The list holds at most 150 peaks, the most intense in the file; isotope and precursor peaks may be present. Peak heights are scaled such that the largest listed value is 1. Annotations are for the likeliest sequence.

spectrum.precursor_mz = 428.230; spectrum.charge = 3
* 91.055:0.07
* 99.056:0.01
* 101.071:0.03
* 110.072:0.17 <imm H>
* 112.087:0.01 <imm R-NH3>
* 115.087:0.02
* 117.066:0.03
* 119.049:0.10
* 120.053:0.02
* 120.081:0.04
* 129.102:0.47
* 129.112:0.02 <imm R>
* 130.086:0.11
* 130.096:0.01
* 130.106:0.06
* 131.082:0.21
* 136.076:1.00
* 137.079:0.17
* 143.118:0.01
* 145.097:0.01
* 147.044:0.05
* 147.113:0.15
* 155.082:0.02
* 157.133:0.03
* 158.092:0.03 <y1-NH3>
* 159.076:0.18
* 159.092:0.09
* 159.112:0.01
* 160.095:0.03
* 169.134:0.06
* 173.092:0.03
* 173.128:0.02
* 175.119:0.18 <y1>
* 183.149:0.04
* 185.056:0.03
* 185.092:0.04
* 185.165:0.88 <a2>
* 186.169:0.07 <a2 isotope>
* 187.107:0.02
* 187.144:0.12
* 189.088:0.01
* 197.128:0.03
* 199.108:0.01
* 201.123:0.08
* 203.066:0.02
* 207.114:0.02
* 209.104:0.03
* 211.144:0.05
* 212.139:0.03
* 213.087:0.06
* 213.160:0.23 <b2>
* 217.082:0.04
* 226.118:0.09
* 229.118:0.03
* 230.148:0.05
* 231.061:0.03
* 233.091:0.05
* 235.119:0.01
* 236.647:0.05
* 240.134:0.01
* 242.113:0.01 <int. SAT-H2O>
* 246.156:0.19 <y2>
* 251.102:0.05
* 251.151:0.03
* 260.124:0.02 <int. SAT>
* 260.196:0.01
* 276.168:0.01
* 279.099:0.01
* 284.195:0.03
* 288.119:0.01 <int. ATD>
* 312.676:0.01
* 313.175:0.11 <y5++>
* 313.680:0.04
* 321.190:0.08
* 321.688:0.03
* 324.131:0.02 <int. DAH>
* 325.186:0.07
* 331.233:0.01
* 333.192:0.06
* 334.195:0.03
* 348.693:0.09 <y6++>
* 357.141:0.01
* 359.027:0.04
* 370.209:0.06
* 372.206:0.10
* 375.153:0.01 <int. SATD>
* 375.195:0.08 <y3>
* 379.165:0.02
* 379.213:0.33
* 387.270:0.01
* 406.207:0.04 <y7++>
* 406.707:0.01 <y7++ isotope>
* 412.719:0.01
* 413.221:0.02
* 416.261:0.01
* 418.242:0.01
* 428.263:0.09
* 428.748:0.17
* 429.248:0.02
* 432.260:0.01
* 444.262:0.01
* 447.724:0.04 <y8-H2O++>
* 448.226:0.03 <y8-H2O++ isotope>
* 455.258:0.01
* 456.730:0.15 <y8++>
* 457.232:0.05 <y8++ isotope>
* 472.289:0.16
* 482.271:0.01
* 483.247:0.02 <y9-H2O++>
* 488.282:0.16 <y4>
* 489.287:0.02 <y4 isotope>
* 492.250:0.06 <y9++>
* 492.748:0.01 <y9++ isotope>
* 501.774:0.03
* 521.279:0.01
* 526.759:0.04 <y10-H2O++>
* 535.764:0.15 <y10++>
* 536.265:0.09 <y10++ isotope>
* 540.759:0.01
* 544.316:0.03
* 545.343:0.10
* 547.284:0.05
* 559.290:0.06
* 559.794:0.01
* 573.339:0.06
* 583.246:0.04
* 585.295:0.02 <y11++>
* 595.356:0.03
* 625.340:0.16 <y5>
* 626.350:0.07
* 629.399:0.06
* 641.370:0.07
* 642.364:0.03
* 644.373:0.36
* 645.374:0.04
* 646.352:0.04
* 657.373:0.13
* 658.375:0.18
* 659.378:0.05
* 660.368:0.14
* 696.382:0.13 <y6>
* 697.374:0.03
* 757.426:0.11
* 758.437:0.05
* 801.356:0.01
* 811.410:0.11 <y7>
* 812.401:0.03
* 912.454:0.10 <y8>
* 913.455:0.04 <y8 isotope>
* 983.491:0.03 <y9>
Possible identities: {"LVSATDAHLEAR": 0.99}
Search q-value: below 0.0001 | Protein match: Sigma-54 dependent transcriptional regulator, Fis family (MXAN_5048, Q1D2C0) | Protein positions: 286-297 | Organism: Myxococcus xanthus | Observed mass: 1281.668 Da | Stretches of unproven order: none
Likely also present: VLATPVTR, charge 2, m/z 428.77; its peaks: 276.168 = y2, 284.195 = b3, 472.289 = y4, 573.339 = y5, 644.373 = y6

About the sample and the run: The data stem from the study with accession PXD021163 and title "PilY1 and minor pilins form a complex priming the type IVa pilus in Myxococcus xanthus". Source organism: Myxococcus xanthus DK 1622. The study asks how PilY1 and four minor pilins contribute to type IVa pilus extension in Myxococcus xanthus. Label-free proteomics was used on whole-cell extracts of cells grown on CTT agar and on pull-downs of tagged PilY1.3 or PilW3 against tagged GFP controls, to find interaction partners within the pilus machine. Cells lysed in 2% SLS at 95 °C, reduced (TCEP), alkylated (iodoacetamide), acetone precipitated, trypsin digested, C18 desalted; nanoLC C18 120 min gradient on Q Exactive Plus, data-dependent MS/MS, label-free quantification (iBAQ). The proteins were cleaved with trypsin.